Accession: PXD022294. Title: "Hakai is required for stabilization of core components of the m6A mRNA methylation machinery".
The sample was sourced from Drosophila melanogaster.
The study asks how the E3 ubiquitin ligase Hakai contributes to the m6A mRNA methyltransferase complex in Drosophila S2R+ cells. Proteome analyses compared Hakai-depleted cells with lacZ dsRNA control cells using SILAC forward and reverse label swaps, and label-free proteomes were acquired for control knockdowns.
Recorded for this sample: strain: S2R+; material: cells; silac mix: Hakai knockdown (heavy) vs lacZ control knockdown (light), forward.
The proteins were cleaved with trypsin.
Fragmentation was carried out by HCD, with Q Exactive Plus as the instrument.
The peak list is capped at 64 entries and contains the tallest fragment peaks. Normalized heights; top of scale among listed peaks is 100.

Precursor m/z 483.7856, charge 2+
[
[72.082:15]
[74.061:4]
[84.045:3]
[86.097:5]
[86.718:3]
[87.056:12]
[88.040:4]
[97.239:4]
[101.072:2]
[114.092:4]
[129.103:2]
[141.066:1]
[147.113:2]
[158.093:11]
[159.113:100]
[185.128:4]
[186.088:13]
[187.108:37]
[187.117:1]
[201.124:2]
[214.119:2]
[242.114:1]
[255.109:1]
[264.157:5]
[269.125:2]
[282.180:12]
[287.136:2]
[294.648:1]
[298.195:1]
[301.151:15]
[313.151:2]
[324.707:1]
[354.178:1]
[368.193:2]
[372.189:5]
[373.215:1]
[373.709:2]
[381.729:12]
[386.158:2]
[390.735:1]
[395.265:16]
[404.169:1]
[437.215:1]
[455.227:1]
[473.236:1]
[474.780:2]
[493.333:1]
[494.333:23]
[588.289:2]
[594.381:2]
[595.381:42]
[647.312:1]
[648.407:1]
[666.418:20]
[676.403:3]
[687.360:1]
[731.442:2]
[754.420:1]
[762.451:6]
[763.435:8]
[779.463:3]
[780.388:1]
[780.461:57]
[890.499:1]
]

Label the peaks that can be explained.
72.082: immonium V
74.061: immonium T
86.097: immonium L/I
87.056: immonium N
158.093: NA-CO internal
159.113: a2
185.128: y1
186.088: NA internal
187.108: b2
201.124: TV internal
214.119: VN internal
269.125: NAT-H2O internal
282.180: y2
287.136: NAT internal
298.195: y5++
301.151: b3
324.707: y6-H2O++
354.178: b4-H2O
372.189: b4
381.729: y7-H2O++
390.735: y7++
395.265: y3
455.227: b5-H2O
473.236: b5
474.780: precursor-H2O++
494.333: y4
595.381: y5
648.407: y6-H2O
666.418: y6
762.451: y7-H2O
763.435: y7-NH3
780.461: y7

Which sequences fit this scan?
SVNATVLPR[+10.0083]
Chance of being right: 99%

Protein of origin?
T-complex protein 1 subunit theta (CCT8, Q7K3J0), residues 327 to 335.

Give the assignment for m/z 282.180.
The m/z 282.180 peak is y2, meaning the last 2 residues (PR), charge 1+.

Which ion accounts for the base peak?
The peak at m/z 159.113 comes from a2, that is, the first 2 residues (SV), charge 1+, minus CO.